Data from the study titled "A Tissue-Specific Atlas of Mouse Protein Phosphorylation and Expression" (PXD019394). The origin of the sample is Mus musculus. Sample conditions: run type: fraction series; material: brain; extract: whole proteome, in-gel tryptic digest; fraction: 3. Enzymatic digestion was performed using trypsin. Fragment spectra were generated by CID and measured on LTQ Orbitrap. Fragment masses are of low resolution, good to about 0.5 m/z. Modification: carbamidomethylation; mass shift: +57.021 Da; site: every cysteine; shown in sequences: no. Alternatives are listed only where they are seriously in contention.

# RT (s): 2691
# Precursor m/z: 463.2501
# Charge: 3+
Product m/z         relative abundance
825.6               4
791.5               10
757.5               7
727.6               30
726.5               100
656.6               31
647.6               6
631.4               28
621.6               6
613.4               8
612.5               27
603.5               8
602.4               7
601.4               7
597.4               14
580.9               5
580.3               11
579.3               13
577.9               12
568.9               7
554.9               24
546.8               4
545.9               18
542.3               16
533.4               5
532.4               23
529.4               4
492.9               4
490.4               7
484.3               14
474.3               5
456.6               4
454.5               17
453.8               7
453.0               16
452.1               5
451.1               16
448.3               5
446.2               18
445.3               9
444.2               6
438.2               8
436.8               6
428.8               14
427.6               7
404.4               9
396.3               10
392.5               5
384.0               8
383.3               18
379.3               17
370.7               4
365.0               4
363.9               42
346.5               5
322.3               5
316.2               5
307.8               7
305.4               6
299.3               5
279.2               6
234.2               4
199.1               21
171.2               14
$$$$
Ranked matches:
- QNLQICVQVASK - 0.99
Modified residues: only the fixed ones
Error: -0.3 ppm
Cleavages seen: 7 of 11
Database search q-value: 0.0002
Precursor neutral mass: 1386.728 Da
Identified fragments: 631.4 (y6), 612.5 (b11-18^2), 532.4 (y5), 379.3 (b6^2), 453.0 (y8^2), 542.3 (b9^2), 428.8 (b7^2), 484.3 (b4), 597.4 (b5), 579.3 (b5-18), 577.9 (b10^2), 791.5 (y7), 396.3 (y7^2), 404.4 (y4), 757.5 (b6), 316.2 (y6^2), 234.2 (y2), 492.9 (b8^2)